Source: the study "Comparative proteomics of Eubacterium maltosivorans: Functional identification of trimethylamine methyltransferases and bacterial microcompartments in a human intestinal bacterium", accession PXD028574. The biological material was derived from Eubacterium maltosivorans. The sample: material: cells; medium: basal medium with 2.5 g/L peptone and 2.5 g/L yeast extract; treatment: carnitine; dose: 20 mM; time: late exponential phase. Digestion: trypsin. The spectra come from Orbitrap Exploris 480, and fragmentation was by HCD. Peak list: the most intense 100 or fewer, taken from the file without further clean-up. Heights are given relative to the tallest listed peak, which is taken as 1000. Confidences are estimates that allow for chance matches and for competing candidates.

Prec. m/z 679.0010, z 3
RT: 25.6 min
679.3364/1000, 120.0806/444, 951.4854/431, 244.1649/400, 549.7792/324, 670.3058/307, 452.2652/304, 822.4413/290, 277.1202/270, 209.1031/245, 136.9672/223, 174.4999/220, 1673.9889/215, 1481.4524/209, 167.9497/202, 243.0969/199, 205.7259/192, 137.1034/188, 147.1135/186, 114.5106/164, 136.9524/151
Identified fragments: F immonium = 120.0806; y_1 = 147.1135; b_2 = 209.1031; y_2 = 244.1649; y_4 = 452.2652; y_9 2+ = 549.7792; y_11-NH3 2+ = 670.3058; y_7 = 822.4413; y_8 = 951.4854
Proposed peptide: AHGAGLTAEEFEEQIAHPK
Chance of being right: 90%
Formula: C89H135N25O30
Matched intensity: 48%
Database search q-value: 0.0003
Organism: Eubacterium maltosivorans
Neutral mass: 2033.981 Da